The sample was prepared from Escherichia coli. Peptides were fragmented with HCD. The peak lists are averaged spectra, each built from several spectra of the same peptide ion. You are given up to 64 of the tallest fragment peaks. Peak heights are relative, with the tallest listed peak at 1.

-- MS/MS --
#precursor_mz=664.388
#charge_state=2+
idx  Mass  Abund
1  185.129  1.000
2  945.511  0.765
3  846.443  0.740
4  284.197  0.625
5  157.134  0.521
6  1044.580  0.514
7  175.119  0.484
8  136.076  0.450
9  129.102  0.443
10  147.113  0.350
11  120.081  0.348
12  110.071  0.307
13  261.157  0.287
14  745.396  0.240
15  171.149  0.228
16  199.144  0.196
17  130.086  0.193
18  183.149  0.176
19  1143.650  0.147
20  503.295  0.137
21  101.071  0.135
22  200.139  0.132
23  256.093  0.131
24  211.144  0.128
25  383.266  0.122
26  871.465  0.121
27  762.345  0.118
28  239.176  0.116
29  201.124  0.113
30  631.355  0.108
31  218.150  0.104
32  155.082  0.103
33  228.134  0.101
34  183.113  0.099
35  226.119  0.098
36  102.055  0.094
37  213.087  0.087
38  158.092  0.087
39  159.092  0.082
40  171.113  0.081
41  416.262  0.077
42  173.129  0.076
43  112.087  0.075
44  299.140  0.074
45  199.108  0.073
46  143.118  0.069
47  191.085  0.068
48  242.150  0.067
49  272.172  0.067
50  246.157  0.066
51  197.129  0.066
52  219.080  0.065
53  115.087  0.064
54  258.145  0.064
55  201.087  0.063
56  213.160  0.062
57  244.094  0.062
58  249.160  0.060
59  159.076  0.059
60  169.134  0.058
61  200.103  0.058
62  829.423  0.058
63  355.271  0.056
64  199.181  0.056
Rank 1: ALVVVTNQSGIAR, 0.99
Formula: C57H102N18O18 | Matched intensity: 59% | Backbone bonds with an ion: 10 of 12 | Taxon: Escherichia coli
Interpreted peaks:
  101.071 immonium Q
  112.087 immonium R-NH3
  143.118 int GI-CO
  157.134 a2+
  158.092 y1-NH3+
  171.113 int GI
  171.149 int VV-CO
  173.129 int VT-CO
  175.119 y1+
  183.113 int VT-H2O
  185.129 b2+
  199.144 int VV
  201.124 int VT
  213.160 int LV
  242.150 int GIA
  246.157 y2+
  258.145 int SGI
  284.197 b3+
  355.271 a4+
  383.266 b4+
  416.262 y4+
  503.295 y5+
  631.355 y6+
  745.396 y7+
  829.423 y8-NH3+
  846.443 y8+
  945.511 y9+
  1044.580 y10+
  1143.650 y11+